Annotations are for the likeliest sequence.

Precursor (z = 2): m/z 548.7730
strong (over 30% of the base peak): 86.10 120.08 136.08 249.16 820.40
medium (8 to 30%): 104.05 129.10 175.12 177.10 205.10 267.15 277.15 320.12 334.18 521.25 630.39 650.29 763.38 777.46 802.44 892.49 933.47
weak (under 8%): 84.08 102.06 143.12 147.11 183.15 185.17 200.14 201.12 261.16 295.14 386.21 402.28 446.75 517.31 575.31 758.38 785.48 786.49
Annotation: 86.10 [imm L/I]; 102.06 [imm E]; 104.05 [imm M]; 136.08 [imm Y]; 175.12 [y1]; 249.16 [a2]; 277.15 [b2]; 334.18 [b3]; 521.25 [y4]; 650.29 [y5]; 763.38 [y6]; 820.40 [y7]; 933.47 [y8]
Possible identities:
- YLGLENMTR (confidence 90%)
Formula: C47H77N13O15S
Theoretical neutral mass: 1095.5383 Da
Precursor mass error: -6.2 ppm
Matched intensity: 63%
Bonds covered: 6 of 8

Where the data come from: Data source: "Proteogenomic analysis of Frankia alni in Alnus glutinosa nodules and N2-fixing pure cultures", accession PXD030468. The sample: organism: Frankia alni; strain: ACN14a. Digestion enzyme: trypsin. Measurements were performed with Q Exactive HF as the instrument.